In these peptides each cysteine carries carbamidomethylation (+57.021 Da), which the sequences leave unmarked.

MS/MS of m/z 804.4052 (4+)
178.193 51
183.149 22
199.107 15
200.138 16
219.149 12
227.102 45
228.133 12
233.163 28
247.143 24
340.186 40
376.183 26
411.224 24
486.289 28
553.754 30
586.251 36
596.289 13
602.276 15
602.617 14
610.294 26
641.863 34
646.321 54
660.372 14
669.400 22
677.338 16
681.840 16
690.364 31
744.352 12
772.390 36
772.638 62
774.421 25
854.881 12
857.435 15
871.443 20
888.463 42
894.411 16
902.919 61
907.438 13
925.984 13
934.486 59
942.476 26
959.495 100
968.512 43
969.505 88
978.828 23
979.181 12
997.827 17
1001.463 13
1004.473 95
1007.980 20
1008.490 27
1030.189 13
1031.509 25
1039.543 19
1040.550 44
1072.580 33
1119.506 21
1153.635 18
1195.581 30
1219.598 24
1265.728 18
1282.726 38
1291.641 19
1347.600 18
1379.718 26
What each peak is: {"y6": 660.372, "y7 +N": 774.421, "y8 +N": 888.463, "y9 +A": 959.495, "y10 +I": 1072.580, "y12 +PL": 1282.726, "y12²⁺": 641.863, "y17²⁺": 934.486, "y28⁴⁺": 772.390, "b7": 646.321, "y8-NH3": 871.443, "y9-NH3": 942.476, "y13-H2O": 1379.718, "y13-H2O²⁺": 690.364, "y17-NH3²⁺": 925.984, "int(PIE)": 340.186, "int(PIEMD)": 586.251, "y28⁴⁺ M+1": 772.638}
Putative peptide: GAPGYSLDQAHHLPIEMDPLIANNSGVNKR (90%)
Precursor mass error: -2.2 ppm; Share of listed intensity explained: 37%; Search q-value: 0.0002; Taxon: Homo sapiens; Precursor neutral mass: 3213.592 Da; Stretches of unproven order: G1-A2, P3-L7, D8-L13, P14-D18, P19-L20, S25-R30

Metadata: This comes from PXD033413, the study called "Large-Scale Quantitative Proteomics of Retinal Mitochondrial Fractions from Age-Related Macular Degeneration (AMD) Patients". The sample derives from Homo sapiens. Experimental condition: material: retinal pigment epithelium, organelle-enriched fraction; clinical group: early AMD (Minnesota Grading System stage 2). The digestion used trypsin. Measurements were performed with Orbitrap Fusion Lumos as the instrument.